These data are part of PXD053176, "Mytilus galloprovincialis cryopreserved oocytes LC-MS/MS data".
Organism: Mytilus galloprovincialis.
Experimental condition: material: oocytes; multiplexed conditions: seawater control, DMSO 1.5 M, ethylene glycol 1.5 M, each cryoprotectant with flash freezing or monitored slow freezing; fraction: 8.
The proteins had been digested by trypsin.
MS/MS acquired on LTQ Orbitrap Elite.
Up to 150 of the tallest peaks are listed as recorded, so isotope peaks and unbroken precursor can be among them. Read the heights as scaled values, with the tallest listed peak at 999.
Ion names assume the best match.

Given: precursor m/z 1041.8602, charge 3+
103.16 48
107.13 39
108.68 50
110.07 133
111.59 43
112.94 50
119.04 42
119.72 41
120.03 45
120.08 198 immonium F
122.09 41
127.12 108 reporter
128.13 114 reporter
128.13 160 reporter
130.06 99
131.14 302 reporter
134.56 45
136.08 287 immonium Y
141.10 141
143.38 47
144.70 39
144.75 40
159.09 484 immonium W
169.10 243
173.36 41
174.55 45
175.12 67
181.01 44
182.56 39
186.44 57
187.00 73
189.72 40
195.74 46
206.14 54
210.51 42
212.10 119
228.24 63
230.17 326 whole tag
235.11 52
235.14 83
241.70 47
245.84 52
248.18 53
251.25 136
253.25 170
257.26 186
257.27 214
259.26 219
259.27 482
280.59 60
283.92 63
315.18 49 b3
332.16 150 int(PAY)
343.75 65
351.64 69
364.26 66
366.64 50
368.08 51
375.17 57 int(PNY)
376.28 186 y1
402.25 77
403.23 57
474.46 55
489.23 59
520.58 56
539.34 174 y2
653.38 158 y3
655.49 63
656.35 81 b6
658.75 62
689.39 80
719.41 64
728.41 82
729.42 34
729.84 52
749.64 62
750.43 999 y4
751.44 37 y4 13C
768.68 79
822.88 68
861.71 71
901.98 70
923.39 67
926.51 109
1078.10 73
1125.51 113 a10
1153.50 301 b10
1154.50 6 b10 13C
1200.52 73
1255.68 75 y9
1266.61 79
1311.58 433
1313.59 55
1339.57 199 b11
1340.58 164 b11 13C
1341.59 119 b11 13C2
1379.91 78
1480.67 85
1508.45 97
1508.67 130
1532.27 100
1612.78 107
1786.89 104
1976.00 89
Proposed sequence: TGRPMLYSC[+57.0215]SWPAYVVFSGTIPNYK[+229.1629] [90%]
Modifications: carbamidomethylation on C9 and a TMT 6/10/11-plex tag on K25 | Formula: C142[13C]4H216N33[15N]O38S2 | Calculated mass: 3122.5561 Da | Error: +0.9 ppm | Intensity explained: 42% | Backbone bonds with an ion: 9 of 24 | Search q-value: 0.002 | Protein: Alpha-galactosidase (MGAL_10B003662, A0A8B6CG44) | Location: 214-238 | Residues the ladder does not order: T1-R3, P4-L6, Y7-S10, P12-V16, F17-I21